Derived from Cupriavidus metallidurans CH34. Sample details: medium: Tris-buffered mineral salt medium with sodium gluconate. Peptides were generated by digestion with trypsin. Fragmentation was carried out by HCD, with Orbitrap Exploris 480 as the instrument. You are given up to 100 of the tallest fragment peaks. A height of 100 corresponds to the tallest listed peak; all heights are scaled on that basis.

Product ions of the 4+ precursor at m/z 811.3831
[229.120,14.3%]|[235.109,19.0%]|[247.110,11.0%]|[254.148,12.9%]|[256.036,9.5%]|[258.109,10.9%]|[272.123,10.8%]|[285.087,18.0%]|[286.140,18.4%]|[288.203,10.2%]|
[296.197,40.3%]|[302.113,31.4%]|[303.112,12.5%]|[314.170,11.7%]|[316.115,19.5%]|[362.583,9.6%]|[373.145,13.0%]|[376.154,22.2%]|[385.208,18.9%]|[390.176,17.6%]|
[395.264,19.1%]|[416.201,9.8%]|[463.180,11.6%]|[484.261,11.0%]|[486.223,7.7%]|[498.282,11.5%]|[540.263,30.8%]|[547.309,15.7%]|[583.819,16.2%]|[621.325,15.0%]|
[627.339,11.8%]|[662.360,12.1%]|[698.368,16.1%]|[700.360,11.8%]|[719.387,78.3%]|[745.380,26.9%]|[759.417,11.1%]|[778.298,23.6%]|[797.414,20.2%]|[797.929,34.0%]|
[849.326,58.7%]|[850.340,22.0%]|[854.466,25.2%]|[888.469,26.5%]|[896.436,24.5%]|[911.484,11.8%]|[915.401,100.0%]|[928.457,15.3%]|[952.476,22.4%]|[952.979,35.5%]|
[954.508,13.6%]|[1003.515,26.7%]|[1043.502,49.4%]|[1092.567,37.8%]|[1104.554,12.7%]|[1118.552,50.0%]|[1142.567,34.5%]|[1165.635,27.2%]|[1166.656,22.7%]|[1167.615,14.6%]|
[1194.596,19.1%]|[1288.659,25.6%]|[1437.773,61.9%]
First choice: M[Oxidation]VESAEDAWDAAEDIGVPVVVKPYDGNHGR (confidence 99%)
Calculated monoisotopic mass: 3241.4986 Da; Bond coverage: 15 of 29; From protein: Cyanophycin synthetase (cphA2, Q1LQI6); Protein positions: 239-268; Stretches of unproven order: M1-V2, A5-D7, A11-E13, D14-I15, G16-V17, P18-V19, P23-D25, G26-R30
Fragment ions: y5 (540.263), y8 (915.401), y9 (1043.502), y10 (1142.567), y11^2 (621.325), y13 (1437.773), y13^2 (719.387), y15^2 (797.414), y17^2 (911.484), y20^3 (698.368), y21^2 (1104.554), b2 (247.110), b3 (376.154), b4 (463.180), b7 (778.298), b8 (849.326), internal-GVP (254.148), internal-DAA (258.109), internal-AAE (272.123), internal-DIG (286.140), internal-VPV (296.197), internal-AED (316.115), internal-DIGV (385.208), internal-VPVV (395.264)